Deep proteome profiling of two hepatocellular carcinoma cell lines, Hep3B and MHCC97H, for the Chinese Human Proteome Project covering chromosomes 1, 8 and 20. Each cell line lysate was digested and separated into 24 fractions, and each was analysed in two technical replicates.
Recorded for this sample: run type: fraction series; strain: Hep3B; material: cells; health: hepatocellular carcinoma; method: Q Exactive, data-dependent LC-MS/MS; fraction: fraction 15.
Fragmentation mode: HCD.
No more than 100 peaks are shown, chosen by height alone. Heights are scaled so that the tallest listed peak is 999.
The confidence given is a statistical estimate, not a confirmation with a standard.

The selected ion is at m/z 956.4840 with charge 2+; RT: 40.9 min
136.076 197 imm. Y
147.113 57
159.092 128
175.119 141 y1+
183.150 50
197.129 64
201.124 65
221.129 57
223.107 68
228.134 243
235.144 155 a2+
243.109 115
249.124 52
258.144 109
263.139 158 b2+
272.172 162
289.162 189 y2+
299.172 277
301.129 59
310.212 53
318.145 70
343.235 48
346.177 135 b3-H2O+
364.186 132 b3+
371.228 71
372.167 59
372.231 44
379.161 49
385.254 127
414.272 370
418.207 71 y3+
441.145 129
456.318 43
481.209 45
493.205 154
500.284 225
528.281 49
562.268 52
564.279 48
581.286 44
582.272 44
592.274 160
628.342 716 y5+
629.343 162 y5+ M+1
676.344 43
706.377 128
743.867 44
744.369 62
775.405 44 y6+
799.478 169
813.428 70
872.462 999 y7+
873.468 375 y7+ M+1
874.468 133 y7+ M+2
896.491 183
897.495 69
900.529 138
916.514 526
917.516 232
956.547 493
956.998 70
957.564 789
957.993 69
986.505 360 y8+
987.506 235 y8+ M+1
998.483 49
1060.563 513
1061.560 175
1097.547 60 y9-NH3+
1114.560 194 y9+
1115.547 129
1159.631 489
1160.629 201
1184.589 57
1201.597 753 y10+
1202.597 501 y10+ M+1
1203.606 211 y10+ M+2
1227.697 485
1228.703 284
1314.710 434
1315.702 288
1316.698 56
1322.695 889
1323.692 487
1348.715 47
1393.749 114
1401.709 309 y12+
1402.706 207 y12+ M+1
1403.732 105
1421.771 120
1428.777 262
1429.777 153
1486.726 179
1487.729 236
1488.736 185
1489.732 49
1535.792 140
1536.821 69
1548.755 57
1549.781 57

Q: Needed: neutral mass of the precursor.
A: Taking the proton mass 1.00728 off the m/z and then multiplying by 2 gives 1910.953 Da.

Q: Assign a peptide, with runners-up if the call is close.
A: VYTFSISQNPFPIENR
Reliability: 0.99

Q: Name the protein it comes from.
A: Nuclear protein localization protein 4 homolog (NPLOC4, Q8TAT6), residues 461 to 476.

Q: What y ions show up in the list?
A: y1, y2, y3, y5, y6, y7, y8, y9, y10 and y12.

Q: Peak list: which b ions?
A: b2 and b3.

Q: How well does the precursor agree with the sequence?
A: The theoretical m/z is 956.4836, which gives an error of +0.4 ppm.